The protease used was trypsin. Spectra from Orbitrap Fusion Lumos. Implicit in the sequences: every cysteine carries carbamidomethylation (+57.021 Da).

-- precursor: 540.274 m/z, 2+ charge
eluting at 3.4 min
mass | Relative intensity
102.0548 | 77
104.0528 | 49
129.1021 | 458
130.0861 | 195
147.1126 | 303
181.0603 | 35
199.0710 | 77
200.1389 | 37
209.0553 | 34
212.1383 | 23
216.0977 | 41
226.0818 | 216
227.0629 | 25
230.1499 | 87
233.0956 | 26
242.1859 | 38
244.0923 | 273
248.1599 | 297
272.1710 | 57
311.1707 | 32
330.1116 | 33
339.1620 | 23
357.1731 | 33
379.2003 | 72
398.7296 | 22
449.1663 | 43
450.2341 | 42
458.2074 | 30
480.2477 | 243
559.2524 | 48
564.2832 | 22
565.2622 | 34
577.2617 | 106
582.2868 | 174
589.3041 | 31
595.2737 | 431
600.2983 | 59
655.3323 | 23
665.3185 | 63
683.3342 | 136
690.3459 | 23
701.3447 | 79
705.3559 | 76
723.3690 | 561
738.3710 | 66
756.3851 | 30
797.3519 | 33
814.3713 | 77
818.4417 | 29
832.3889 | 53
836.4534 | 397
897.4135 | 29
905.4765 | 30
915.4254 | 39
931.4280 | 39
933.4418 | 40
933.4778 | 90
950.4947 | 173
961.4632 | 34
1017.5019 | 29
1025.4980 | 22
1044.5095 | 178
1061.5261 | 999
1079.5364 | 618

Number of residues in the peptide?
The peptide is 9 residues long.

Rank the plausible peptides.
1. ENLKDTMTK [near certain]

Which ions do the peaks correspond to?
prec = 1079.54; y6 = 723.37; y1-H2O = 129.10; y5 = 595.27; y7 = 836.45; y1 = 147.11; y2 = 248.16; b2 = 244.09; y4 = 480.25; b2-H2O = 226.08; y1-NH3 = 130.09; b5-H2O = 582.29; y8 = 950.49; b6-H2O = 683.33; y5-H2O = 577.26; y8-NH3 = 933.48; y2-H2O = 230.15; b6 = 701.34; a1 = 102.05; b7-H2O = 814.37; y6-H2O = 705.36; y3 = 379.20; b5 = 600.30; b7 = 832.39; immonium M = 104.05; internal DTMT = 449.17; a2 = 216.10; b8-H2O = 915.43; internal LK = 242.19; b3 = 357.17; y7-H2O = 818.44; internal TM = 233.10; b2-NH3 = 227.06; b3-H2O = 339.16

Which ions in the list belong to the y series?
y1, y2, y3, y4, y5, y6, y7 and y8.